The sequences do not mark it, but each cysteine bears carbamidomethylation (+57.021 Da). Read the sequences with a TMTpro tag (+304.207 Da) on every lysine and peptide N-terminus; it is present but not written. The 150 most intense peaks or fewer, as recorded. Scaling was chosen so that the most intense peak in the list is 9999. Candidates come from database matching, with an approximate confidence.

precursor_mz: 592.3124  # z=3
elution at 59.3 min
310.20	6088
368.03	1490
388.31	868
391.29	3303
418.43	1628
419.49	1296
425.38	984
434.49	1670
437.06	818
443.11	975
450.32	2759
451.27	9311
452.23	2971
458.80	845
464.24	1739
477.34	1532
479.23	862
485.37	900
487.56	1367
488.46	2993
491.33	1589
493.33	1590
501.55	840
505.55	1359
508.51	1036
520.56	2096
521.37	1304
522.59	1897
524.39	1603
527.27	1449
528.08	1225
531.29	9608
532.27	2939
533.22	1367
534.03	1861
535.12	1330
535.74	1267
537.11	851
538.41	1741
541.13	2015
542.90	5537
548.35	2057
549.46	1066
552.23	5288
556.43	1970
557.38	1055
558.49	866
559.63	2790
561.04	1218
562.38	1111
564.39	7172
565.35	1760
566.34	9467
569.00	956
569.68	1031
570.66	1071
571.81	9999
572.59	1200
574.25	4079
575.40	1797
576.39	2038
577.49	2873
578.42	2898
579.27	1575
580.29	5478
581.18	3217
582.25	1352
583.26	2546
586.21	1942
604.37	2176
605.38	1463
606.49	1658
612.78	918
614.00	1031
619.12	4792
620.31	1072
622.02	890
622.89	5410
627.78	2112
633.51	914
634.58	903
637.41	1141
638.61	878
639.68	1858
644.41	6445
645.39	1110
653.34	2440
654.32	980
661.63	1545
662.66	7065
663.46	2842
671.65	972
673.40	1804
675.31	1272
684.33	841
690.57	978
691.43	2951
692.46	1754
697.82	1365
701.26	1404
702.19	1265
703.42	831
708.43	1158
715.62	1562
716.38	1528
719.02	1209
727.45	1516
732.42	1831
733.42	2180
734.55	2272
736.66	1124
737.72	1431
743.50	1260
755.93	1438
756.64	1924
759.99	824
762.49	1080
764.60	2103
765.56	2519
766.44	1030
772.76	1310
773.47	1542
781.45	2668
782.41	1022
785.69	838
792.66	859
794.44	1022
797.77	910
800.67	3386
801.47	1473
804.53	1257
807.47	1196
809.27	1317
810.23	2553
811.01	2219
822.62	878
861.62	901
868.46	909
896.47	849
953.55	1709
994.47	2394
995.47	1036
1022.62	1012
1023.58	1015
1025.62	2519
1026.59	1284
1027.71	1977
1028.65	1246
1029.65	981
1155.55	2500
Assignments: 531.29 y4, 644.41 y5 +L, 781.45 y6 +H, 391.29 y6++, 896.47 y7 +D, 953.55 y8 +G, 477.34 y8++, 542.90 y9++ +M, 491.33 b2 +EG, 604.37 b3 +I, 691.43 b4 +S, 994.47 b7 +MGD, 566.34 b8++ +H, 622.89 b9++ +L, 765.56 b11++ +WV, 800.67 b12++ +A, 532.27 y4 iso1, 645.39 y5 iso1, 692.46 b4 iso1, 782.41 y6 iso1, 995.47 b7 iso1
Rank 1: EGISMGDHLWVAR
Confidence: very strong
Elemental formula: C72[13C]7H124N20[15N]2O22S
Theoretical neutral mass: 1773.9157 Da
Mass error: -0.2 ppm
Explained intensity: 23%
Bond coverage: 10 of 12
Species: Homo sapiens
Observed mass: 1773.915 Da
Residues the ladder does not order: E1-G2, W10-V11

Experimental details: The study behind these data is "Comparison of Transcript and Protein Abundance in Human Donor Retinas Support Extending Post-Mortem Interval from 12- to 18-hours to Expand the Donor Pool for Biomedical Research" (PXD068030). The biological material was derived from Homo sapiens. Sample conditions: material: retina (macular punch inferior to fovea); mixed in multiplex: post-mortem interval 12 h and 18 h, 7 donors; fraction: high pH fraction 26% acetonitrile. The protease used was trypsin. How were the spectra acquired? On Orbitrap Eclipse, using CID. Expect fragment mass errors of up to 0.5 m/z.